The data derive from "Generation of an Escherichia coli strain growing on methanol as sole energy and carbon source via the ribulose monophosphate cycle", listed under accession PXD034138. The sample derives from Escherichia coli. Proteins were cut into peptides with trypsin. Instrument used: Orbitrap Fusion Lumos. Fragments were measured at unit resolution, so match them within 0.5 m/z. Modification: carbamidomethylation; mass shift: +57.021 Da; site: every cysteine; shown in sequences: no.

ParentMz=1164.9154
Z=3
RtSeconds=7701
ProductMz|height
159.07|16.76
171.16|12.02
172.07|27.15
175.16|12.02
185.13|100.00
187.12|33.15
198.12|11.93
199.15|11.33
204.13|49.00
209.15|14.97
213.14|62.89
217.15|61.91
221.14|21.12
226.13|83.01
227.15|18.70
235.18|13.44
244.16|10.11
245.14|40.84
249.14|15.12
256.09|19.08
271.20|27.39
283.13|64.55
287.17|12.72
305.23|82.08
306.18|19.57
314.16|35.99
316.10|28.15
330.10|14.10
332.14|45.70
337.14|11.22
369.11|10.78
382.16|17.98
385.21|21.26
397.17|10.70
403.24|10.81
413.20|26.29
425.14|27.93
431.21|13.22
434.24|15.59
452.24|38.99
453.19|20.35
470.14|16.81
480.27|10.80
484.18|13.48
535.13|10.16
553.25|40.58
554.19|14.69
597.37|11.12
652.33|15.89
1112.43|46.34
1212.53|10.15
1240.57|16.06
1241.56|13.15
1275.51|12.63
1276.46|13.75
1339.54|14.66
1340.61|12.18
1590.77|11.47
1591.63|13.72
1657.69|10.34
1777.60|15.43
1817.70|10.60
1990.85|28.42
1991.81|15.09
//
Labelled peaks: 185.13 a2, 305.23 y3, 213.14 b2, 204.13 y2, 553.25 y5, 452.24 y4, 187.12 y2-17, 1990.85 y18, 159.07 imm(W), 652.33 y6, 434.24 y4-18, 1991.81 y18 iso1, 554.19 y5 iso1, 1339.54 b13, 1591.63 y29(2+), 287.17 y3-18, 1340.61 b13 iso1, 369.11 b4
Proposed sequence: IVVGPQPFSVGEEYPWLAERDEDGAVVTFTGK (confidence 90%)
Precursor error: -0.2 ppm
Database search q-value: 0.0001
Taxon: Escherichia coli
Precursor neutral mass: 3491.724 Da
Residues whose order the peaks leave open: I1-V2, P5-E13, P15-V26, G31-K32